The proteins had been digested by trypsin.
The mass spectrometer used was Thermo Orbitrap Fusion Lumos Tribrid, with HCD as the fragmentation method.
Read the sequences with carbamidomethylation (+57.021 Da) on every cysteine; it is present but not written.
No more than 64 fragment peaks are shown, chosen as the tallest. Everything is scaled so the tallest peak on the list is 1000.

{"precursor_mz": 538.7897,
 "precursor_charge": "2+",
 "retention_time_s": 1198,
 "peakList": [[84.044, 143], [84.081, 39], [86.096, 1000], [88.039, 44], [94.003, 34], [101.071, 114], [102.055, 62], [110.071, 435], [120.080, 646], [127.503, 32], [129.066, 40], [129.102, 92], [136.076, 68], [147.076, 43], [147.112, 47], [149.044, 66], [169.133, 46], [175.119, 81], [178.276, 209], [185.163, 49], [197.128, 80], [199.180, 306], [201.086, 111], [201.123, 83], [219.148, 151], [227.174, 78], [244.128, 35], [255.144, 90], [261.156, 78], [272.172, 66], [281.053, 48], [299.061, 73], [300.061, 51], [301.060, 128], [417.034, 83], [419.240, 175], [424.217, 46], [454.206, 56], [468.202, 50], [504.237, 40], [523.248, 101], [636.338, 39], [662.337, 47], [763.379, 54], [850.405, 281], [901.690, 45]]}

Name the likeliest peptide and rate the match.
IISTQDFPR, 99%

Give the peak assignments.
175.119: y1 +R, 272.172: y2 +P, 419.240: y3 +F, 662.337: y5 +QD, 763.379: y6 +T, 850.405: y7 +S, 227.174: b2 +II, 255.144: y2-NH3, 199.180: a2, 201.123: int IS, 84.044: imm. Q-NH3, 86.096: imm. L/I, 88.039: imm. D, 101.071: imm. Q, 120.080: imm. F

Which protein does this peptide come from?
Nidogen-2 (NID2, Q14112), residues 82 to 90.